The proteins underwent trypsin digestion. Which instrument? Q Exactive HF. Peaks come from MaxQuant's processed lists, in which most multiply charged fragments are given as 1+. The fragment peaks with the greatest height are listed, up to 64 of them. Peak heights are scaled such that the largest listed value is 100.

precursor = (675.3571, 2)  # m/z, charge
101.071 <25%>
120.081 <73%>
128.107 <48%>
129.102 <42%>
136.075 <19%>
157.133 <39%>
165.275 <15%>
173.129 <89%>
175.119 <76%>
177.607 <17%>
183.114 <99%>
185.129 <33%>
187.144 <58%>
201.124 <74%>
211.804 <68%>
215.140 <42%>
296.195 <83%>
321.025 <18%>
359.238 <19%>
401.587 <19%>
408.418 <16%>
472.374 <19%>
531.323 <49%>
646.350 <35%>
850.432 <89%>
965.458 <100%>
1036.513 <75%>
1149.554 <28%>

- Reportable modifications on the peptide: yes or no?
  No, none to report.

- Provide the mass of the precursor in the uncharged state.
  1348.700 Da; that is (m/z − 1.00728) times 2.

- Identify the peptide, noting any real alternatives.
  VTLADGFDATAIR
Probability correct: 0.99
Also possible: none close

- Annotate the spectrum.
  120.08 (F immonium), 157.13 (LA-CO internal), 173.13 (a2), 175.12 (y1), 183.11 (b2-H2O), 185.13 (LA internal), 187.14 (TL-CO internal), 201.12 (b2), 215.14 (TL internal), 296.20 (b3-H2O), 359.24 (y3), 531.32 (y5), 646.35 (y6), 850.43 (y8), 965.46 (y9), 1036.51 (y10)